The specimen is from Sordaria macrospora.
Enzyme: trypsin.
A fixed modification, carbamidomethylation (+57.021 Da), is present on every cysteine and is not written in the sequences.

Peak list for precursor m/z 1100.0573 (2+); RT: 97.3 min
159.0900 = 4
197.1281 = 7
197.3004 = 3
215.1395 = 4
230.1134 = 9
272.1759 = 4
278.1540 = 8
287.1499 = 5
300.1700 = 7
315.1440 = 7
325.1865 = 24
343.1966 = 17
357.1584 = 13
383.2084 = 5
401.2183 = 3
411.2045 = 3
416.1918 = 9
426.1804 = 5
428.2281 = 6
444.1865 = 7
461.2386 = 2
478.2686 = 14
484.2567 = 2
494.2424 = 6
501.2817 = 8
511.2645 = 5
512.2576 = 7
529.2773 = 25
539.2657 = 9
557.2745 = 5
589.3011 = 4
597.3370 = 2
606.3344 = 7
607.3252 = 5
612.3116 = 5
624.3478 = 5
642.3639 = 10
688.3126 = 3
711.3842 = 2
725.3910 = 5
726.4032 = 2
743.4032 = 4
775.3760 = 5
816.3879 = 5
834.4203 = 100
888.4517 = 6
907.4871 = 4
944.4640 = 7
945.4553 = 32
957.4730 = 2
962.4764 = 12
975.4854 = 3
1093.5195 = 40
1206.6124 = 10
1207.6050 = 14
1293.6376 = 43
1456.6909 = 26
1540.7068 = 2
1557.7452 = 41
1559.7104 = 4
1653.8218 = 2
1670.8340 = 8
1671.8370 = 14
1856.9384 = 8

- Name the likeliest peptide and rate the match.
  LTQWLTYSLMQPMQSIMK
Confidence in the match: 99%

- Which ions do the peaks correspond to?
  y_2 +MK (278.1540); y_4 +SI (478.2686); y_5 +Q (606.3344); y_7 +PM (834.4203); y_8 +Q (962.4764); y_9 +M (1093.5195); y_10 +L (1206.6124); y_11 +S (1293.6376); y_12 +Y (1456.6909); y_13 +T (1557.7452); y_14 +L (1670.8340); y_15 +W (1856.9384); b_2 +LT (215.1395); b_3 +Q (343.1966); b_4 +W (529.2773); b_5 +L (642.3639); b_6 +T (743.4032); y_4-NH3 (461.2386); y_5-NH3 (589.3011); y_8-H2O (944.4640); y_8-NH3 (945.4553); y_13-NH3 (1540.7068); y_14-NH3 (1653.8218); b_2-H2O (197.1281); b_3-H2O (325.1865); b_4-H2O (511.2645); b_4-NH3 (512.2576); b_5-H2O (624.3478); b_6-H2O (725.3910); b_7-H2O (888.4517); b_8-H2O (975.4854); a_4 (501.2817); int(TQ) (230.1134); int(WL-CO) (272.1759); int(QW-CO) (287.1499); int(WL) (300.1700); int(QW) (315.1440); int(MQP) (357.1584); int(WLT-H2O) (383.2084); int(WLT) (401.2183); int(TQW) (416.1918); int(QWL) (428.2281); int(PMQSI) (557.2745); int(PMQSIM) (688.3126); imm. W (159.0900); y_14 isotope (1671.8370)

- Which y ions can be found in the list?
  y2, y4, y5, y7, y8, y9, y10, y11, y12, y13, y14 and y15.

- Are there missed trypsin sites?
  The peptide contains none.

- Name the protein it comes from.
  Uncharacterized protein (SMACR_03939, A0A8S9A350), residues 389 to 406.

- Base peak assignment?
  What appears at m/z 834.4203 is y_7, namely the last 7 residues (PMQSIMK), charge 1+.